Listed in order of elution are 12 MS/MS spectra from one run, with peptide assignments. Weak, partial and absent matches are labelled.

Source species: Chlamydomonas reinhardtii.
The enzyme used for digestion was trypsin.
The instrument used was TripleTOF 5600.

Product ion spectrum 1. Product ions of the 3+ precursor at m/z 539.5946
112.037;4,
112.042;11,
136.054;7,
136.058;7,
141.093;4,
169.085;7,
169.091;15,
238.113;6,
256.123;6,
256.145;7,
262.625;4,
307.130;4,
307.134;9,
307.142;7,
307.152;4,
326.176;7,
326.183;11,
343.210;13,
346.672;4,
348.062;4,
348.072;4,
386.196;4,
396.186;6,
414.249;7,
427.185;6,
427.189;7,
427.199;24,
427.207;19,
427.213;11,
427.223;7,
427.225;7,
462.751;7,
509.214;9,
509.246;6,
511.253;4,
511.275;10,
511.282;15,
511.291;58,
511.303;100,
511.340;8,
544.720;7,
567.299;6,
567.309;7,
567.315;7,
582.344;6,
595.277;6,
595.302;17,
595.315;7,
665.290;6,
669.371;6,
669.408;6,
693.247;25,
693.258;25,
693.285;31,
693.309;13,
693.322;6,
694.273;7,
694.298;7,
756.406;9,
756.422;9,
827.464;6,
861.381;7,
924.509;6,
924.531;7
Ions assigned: 343.210 [y3] | 414.249 [y4] | 511.303 [y5] | 582.344 [y6] | 669.371 [y7] | 756.406 [y8] | 924.509 [y10] | 462.751 [y10 2+] | 693.285 [b6] | 861.381 [b8] | 326.183 [y3-NH3] | 427.207 [b4-H3PO4] | 595.302 [b6-H3PO4] | 346.672 [b7-H3PO4 2+] | 509.214 [b10-H2O 2+] | 511.253 [int(PAPASS)]
Top hit: RSNS(ph)PAPASSAPAPAR (confidence 85%); else RS(ph)NSPAPASSAPAPAR (confidence 10%)
Protein: Uncharacterized protein (CHLRE_10g436550v5, A0A2K3DA85)

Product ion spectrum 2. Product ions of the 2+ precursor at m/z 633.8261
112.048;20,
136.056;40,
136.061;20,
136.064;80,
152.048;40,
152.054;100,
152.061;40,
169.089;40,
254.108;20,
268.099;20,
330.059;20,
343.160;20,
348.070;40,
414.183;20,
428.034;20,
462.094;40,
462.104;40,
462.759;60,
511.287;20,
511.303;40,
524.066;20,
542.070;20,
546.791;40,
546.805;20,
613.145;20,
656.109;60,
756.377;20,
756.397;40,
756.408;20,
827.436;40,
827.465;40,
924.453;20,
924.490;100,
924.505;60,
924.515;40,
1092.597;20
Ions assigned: 511.303 [y5] | 756.397 [y8] | 827.436 [y9] | 924.490 [y10] | 1092.597 [y12] | 546.791 [y12 2+] | 343.160 [b4] | 924.453 [b11]
Top hit: SSPAPASSAPAPAR (confidence 90%)

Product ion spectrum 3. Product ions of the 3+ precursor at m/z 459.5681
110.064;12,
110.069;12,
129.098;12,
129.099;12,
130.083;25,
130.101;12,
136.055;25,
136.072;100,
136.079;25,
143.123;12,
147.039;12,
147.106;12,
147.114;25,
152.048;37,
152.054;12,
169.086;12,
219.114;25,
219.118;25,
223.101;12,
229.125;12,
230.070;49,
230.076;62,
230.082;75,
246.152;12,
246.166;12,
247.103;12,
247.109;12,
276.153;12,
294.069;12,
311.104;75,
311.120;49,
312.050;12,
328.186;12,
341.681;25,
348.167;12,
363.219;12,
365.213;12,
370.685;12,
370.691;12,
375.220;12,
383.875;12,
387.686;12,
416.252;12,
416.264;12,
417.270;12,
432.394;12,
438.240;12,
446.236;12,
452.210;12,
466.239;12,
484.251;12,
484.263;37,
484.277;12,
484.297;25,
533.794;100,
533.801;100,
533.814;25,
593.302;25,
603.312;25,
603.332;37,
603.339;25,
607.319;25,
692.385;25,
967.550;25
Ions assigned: 147.114 [y1] | 276.153 [y2] | 375.220 [y3] | 603.332 [y5] | 484.263 [y9 2+] | 533.801 [y10 2+] | 607.319 [y11 2+] | 311.104 [b2] | 387.686 [b7 2+] | 452.210 [b8 2+] | 247.109 [b2-CH4SO] | 328.186 [int(EVV)] | 110.069 [immonium H]
Top hit: YM(ox)VGGIHEVVEK (confidence 99%)
Protein: ATP synthase subunit beta, mitochondrial (ATP2, P38482)

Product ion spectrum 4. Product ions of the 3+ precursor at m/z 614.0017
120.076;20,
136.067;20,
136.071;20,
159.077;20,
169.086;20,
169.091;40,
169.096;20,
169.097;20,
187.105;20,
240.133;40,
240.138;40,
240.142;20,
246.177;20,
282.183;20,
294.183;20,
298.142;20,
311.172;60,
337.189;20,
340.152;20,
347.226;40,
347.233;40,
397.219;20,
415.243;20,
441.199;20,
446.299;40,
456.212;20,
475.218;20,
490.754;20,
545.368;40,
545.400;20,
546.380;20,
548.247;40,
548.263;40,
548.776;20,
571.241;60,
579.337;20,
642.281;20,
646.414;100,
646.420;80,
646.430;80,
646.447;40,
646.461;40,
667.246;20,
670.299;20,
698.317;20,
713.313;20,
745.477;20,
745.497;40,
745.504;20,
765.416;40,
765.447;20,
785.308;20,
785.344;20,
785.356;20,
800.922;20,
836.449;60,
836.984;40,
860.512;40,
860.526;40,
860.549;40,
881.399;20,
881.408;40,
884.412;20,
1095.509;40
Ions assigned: 246.177 [y2] | 347.226 [y3] | 446.299 [y4] | 545.368 [y5] | 646.414 [y6] | 745.477 [y7] | 860.512 [y8] | 765.416 [y14 2+] | 800.922 [y15 2+] | 836.449 [y16 2+] | 169.097 [b2] | 240.133 [b3] | 311.172 [b4] | 881.399 [b9] | 441.199 [b9 2+] | 1095.509 [b11] | 548.247 [b11 2+] | 337.189 [int(PAAP)] | 456.212 [int(PKDD)]
Top hit: APAAPKDDDVDVTVVTVK (confidence 99%)
Protein: Protein disulfide-isomerase (PDI, O48949)

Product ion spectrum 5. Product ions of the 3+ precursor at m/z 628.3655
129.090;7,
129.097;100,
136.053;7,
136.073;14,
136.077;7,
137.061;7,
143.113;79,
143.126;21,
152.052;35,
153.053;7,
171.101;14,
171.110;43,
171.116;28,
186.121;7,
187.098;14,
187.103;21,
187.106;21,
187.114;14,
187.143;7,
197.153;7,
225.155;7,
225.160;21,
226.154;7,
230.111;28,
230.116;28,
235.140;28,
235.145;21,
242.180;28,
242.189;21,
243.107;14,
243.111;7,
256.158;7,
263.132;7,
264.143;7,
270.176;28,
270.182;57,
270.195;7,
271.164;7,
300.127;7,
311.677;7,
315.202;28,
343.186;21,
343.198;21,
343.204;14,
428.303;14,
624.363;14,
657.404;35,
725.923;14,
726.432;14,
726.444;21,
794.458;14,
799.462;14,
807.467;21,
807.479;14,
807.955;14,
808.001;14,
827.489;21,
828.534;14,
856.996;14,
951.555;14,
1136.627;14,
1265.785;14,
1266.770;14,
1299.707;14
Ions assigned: 187.106 [y2] | 315.202 [y3] | 657.404 [y6] | 827.489 [y8] | 725.923 [y14 2+] | 807.467 [y15 2+] | 856.996 [y16 2+] | 171.110 [b2] | 270.182 [b3] | 624.363 [y12-H2O 2+] | 242.189 [a3] | 343.198 [int(ITQ)] | 136.077 [immonium Y]
Top hit: GIVYGKPVNQGITQLKPA (confidence 85%); else something else (confidence 15%)
Protein: Ribosomal protein L15 (CHLRE_02g091100v5, A0A2K3E189)

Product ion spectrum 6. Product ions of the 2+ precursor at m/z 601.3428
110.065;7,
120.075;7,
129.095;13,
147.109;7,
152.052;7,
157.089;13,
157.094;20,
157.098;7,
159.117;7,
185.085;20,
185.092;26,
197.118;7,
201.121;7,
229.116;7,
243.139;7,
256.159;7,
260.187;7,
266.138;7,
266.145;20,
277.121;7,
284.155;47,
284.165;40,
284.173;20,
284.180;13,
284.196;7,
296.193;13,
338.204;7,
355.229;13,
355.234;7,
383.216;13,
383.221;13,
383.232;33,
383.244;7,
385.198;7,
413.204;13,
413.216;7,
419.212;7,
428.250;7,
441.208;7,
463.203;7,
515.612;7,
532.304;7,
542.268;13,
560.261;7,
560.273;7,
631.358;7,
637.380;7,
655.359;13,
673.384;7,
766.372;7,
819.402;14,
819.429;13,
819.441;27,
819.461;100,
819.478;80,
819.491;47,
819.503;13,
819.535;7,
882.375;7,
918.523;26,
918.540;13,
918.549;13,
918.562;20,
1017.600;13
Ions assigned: none made
Top hit: not identified

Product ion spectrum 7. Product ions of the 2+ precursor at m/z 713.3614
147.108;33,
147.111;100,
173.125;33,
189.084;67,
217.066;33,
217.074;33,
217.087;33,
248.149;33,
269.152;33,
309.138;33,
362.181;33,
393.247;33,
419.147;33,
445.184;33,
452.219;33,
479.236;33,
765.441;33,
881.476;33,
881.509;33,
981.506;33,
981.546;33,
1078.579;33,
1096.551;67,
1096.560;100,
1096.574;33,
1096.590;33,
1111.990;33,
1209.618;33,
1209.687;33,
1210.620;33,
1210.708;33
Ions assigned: 147.111 [y1] | 393.247 [y3] | 765.441 [y7] | 981.506 [y9] | 1096.551 [y10] | 1209.618 [y11] | 445.184 [b4] | 189.084 [a2] | 1210.620 [y11 iso1]
Top hit: TDIDTDSLTAFVK (confidence 99%)
Protein: Protein disulfide-isomerase (PDI, O48949)

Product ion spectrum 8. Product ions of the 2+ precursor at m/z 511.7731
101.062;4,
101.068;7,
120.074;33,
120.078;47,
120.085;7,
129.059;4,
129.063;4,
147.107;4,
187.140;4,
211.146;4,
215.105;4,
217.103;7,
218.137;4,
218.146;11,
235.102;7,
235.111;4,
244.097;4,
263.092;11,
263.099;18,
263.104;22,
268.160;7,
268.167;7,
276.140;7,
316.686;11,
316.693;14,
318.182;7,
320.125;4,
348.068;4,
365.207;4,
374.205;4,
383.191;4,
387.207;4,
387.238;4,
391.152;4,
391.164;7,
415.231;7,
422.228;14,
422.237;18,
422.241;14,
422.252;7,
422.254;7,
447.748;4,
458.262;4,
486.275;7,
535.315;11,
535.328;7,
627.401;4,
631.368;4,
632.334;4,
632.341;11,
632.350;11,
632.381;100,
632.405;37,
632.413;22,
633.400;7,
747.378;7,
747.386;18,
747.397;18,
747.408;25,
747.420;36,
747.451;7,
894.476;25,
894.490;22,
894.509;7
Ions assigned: 422.241 [y4] | 535.328 [y5] | 268.167 [y5 2+] | 632.381 [y6] | 316.693 [y6 2+] | 747.408 [y7] | 374.205 [y7 2+] | 894.476 [y8] | 447.748 [y8 2+] | 129.063 [b2] | 391.164 [b4] | 365.207 [y7-H2O 2+] | 318.182 [int(LGF)] | 383.191 [int(DPLG)] | 486.275 [int(PLGFA)]
Top hit: GAFDPLGFAK (confidence 99%)

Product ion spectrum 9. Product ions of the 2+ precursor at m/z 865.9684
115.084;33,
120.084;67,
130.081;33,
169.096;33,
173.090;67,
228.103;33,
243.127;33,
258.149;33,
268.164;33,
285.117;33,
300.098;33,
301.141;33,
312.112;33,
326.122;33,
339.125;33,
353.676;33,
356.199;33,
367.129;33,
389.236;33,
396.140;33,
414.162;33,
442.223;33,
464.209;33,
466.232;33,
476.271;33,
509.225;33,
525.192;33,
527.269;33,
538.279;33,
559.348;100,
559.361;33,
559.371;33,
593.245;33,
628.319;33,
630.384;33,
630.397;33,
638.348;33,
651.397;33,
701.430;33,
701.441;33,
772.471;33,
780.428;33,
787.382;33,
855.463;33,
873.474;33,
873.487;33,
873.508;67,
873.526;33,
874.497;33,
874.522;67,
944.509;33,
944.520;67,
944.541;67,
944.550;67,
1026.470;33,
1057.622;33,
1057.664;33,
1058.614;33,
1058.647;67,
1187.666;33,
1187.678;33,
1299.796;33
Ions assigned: 389.236 [y3] | 559.348 [y5] | 630.384 [y6] | 701.430 [y7] | 772.471 [y8] | 873.508 [y9] | 944.541 [y10] | 1057.622 [y11] | 787.382 [b8] | 258.149 [y2-H2O] | 285.117 [b4-H2O] | 414.162 [b5-H2O]
Top hit: GTGSELELATAAAGILEK (confidence 90%)
Protein: transketolase (CHLRE_02g080200v5, A8IAN1)

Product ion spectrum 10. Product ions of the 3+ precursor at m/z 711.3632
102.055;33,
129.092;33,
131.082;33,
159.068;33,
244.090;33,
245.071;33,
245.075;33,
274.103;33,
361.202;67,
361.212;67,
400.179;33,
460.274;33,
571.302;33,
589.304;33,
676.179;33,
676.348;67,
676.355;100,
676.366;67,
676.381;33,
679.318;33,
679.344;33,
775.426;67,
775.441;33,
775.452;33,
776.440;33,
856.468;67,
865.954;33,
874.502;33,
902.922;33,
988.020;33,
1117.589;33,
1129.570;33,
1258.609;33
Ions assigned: 361.212 [y3] | 460.274 [y4] | 676.355 [y6] | 775.426 [y7] | 874.502 [y8] | 1117.589 [y10] | 274.103 [b3] | 1258.609 [b11] | 679.318 [b12 2+] | 571.302 [y5-H2O] | 856.468 [y8-H2O] | 131.082 [a2] | 102.055 [immonium E]
Top hit: SADELEELKNEVVSEVVDK (confidence 90%)
Protein: Uncharacterized protein (CHLRE_06g304350v5, A8IN92)

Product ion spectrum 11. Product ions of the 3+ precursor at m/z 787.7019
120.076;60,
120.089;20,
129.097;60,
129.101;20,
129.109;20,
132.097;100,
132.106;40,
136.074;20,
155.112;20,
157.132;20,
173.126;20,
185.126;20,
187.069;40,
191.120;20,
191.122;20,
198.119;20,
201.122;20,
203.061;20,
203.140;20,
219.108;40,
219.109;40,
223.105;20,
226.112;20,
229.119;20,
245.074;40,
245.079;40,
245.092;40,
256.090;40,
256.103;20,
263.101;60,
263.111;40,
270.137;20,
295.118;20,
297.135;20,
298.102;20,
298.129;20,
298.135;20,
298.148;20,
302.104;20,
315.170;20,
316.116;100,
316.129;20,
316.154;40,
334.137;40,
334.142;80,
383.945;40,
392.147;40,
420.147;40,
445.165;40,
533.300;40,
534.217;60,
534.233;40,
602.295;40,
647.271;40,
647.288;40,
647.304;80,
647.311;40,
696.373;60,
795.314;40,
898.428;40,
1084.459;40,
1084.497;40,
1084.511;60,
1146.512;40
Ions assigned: 203.140 [y2] | 533.300 [y5] | 696.373 [y6] | 898.428 [y8] | 1084.497 [y10] | 219.109 [b2] | 334.142 [b3] | 534.217 [b5] | 647.304 [b6] | 534.233 [y10-NH3 2+] | 316.129 [b3-H2O] | 445.165 [b4-H2O] | 1146.512 [b11-H2O] | 191.120 [a2] | 316.116 [int(DEA)] | 316.154 [int(ISD)] | 392.147 [int(FDE)] | 136.074 [immonium Y]
Top hit: AFDEAISDLDSLGEDSYKDSAL (confidence 90%)
Protein: 14-3-3-like protein (erb14, Q7X7A7)

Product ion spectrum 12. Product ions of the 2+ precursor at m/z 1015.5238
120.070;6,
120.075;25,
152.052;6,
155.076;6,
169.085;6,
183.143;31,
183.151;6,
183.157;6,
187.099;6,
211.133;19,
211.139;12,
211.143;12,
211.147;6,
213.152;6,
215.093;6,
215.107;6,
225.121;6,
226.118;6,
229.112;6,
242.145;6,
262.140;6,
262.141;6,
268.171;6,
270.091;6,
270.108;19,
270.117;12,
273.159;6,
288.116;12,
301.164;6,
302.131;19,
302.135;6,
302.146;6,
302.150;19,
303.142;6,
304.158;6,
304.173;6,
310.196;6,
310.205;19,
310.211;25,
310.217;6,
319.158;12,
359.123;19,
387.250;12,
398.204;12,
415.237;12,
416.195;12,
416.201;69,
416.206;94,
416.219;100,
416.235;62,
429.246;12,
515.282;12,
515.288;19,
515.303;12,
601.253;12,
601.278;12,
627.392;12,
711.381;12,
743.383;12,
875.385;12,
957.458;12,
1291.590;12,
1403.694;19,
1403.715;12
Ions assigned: 262.140 [y2] | 319.158 [y3] | 416.219 [y4] | 515.282 [y5] | 743.383 [y7] | 415.237 [b4] | 627.392 [b6] | 302.135 [y3-NH3] | 398.204 [y4-H2O]
Top hit: FGLPIVLDTDSEDIVPGDK (confidence 80%); else something else (confidence 20%)